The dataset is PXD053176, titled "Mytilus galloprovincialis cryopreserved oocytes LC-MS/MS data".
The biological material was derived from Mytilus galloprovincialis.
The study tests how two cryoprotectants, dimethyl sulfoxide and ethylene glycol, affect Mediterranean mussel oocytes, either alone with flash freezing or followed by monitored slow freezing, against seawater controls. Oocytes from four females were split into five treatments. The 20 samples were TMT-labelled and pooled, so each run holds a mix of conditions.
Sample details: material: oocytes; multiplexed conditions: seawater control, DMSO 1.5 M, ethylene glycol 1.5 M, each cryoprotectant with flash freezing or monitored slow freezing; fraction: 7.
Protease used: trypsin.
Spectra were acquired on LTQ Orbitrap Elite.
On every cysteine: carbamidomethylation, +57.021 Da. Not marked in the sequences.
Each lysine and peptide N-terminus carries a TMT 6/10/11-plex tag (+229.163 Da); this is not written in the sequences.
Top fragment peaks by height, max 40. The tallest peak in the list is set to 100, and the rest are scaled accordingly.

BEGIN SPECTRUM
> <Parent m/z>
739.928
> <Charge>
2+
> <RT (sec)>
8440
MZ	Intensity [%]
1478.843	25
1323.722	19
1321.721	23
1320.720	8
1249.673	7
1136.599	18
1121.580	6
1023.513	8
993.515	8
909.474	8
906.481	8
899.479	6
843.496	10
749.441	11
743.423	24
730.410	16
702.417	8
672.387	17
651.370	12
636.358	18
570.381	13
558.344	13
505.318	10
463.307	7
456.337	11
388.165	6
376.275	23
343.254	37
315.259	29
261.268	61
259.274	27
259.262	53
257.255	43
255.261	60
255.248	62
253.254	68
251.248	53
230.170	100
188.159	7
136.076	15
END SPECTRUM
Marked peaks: 376.275 = y1 +K; 505.318 = y2 +E; 636.358 = y3 +M; 749.441 = y4 +L; 909.474 = y5 +C; 1023.513 = y6 +N; 1136.599 = y7 +L; 343.254 = b1 +I; 456.337 = b2 +L; 570.381 = b3 +N; 730.410 = b4 +C; 843.496 = b5 +L; 315.259 = a1; 702.417 = a4; 1478.843 = precursor; 388.165 = int LNC; 230.170 = whole tag
Candidates, best first:
1. ILNCLMEK [almost certain]
Modifications: only the fixed ones | Formula: C59[13C]8H117N13[15N]2O17S2 | Monoisotopic mass: 1477.8402 Da | Bond coverage: 7 of 7 | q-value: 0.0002 | Protein match: Golgi apparatus protein 1 (MGAL_10B091160, A0A8B6HJY5) | Species: Mytilus galloprovincialis | Measured neutral mass: 1477.841 Da | Stretches of unproven order: none
Probable second peptide in the scan: VTQNAYSQVVTFGMSK, 3+, precursor 740.07. Ions: 463.307 = y2; 558.344 = b3; 651.370 = y4; 672.387 = b4; 743.423 = b5; 899.479 = y6; 906.481 = b6; 993.515 = b7; 1121.580 = b8